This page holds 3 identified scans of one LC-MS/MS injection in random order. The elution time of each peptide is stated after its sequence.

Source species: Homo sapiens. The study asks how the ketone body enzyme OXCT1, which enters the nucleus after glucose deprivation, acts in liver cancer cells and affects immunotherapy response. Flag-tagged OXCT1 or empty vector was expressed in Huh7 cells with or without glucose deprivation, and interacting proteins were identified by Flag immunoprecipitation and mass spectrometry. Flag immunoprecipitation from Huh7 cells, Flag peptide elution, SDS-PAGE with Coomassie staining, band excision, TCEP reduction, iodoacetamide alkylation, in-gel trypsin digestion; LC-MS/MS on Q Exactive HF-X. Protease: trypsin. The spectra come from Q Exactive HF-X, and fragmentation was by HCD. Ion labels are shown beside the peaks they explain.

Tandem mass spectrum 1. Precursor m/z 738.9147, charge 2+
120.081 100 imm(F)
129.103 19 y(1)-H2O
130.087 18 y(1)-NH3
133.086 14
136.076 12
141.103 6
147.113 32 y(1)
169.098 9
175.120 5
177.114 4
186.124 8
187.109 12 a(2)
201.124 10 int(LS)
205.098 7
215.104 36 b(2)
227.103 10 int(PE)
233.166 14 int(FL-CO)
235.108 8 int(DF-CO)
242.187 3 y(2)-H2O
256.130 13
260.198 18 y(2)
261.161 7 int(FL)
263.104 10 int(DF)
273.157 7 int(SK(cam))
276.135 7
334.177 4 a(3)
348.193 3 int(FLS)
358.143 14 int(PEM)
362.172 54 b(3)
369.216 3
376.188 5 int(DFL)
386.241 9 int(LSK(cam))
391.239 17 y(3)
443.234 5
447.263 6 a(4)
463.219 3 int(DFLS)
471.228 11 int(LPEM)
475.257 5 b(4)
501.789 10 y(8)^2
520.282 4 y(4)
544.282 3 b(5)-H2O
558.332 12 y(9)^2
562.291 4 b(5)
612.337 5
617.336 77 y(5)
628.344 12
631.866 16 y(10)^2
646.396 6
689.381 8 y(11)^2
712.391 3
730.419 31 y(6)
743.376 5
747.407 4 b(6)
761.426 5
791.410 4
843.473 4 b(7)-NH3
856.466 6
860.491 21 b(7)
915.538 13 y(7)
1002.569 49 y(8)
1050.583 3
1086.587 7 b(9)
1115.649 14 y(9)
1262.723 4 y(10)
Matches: {"VDFLSK(cam)LPEMLK": "90%"}
tR = 55.2 min

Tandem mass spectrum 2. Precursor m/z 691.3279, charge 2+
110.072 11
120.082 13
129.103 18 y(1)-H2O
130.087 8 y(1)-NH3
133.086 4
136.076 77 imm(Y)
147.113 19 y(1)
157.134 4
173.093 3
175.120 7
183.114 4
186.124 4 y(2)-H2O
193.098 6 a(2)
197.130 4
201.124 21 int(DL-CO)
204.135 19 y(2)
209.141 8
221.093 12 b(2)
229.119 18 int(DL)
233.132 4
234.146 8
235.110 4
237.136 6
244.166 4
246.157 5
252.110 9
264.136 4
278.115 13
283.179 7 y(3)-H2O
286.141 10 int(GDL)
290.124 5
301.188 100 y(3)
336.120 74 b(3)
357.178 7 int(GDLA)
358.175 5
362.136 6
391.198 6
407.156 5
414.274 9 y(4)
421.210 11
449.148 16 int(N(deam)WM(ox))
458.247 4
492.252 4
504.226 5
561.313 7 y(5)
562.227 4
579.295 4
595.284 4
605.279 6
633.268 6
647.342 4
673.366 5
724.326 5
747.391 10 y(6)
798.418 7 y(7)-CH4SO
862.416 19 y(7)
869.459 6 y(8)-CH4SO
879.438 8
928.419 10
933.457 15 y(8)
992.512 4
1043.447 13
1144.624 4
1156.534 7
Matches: {"YGDLAN(deam)WM(ox)IPGK": "95%", "YGDLAN(deam)W(ox)MIPGK": "5%"}
Localization is not certain.
tR = 44.3 min

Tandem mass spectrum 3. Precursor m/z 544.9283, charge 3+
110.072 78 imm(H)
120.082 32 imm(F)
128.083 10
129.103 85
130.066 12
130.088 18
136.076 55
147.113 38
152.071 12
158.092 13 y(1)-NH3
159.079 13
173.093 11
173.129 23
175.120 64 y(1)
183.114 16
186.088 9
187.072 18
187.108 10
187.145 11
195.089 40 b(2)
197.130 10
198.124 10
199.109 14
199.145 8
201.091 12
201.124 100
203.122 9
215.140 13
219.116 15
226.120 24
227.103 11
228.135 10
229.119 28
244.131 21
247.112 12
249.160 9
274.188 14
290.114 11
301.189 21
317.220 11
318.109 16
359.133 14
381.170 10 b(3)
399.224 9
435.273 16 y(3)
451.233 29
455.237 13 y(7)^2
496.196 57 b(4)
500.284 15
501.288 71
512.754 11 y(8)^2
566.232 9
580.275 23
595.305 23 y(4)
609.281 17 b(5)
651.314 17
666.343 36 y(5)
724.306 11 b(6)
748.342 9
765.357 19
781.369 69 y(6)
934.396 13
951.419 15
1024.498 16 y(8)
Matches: {"HGWDIN(deam)KDAC(cam)LFR": "99%"}
tR = 39.7 min